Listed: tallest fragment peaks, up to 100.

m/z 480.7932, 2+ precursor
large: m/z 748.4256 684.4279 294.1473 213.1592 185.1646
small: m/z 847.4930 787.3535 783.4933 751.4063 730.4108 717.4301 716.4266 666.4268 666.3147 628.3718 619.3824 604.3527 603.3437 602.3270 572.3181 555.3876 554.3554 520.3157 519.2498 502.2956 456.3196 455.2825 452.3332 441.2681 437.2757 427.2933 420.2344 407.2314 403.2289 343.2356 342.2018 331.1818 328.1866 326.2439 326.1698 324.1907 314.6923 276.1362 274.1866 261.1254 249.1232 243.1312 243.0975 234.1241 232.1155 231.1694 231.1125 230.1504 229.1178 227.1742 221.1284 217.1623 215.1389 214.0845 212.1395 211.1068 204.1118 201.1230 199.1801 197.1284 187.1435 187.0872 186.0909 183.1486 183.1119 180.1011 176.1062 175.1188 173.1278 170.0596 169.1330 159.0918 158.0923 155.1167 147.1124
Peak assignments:
147.1124  y(1) +K
294.1473  y(2) +M[Oxidation]
407.2314  y(3) +L
520.3157  y(4) +L
619.3824  y(5) +V
748.4256  y(6) +E
847.4930  y(7) +V
213.1592  b(2) +IV
342.2018  b(3) +E
441.2681  b(4) +V
554.3554  b(5) +L
230.1504  y(2)-CH4SO
276.1362  y(2)-H2O
343.2356  y(3)-CH4SO
456.3196  y(4)-CH4SO
555.3876  y(5)-CH4SO
684.4279  y(6)-CH4SO
730.4108  y(6)-H2O
783.4933  y(7)-CH4SO
324.1907  b(3)-H2O
185.1646  a(2)
199.1801  int(LL-CO)
201.1230  int(VE-CO)
211.1068  int(VE-H2O)
227.1742  int(LL)
229.1178  int(VE)
261.1254  int(LM[Oxidation])
326.2439  int(VLL)
328.1866  int(VEV)
455.2825  int(EVLL)
Putative IDs:
1. IVEVLLM[Oxidation]K: secure, 99%
PTMs: oxidation on M7
Share of listed intensity explained: 69%
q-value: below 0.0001
Stretches of unproven order: none

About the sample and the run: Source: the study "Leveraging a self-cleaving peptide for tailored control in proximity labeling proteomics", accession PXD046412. Sample species: Homo sapiens. The sample: material: cells; extract: streptavidin pull-down of biotinylated proteins. Protease for the digest: trypsin. The spectra were recorded on Q Exactive HF. The peak lists were processed by MaxQuant, which moves fragments of known charge to their 1+ m/z.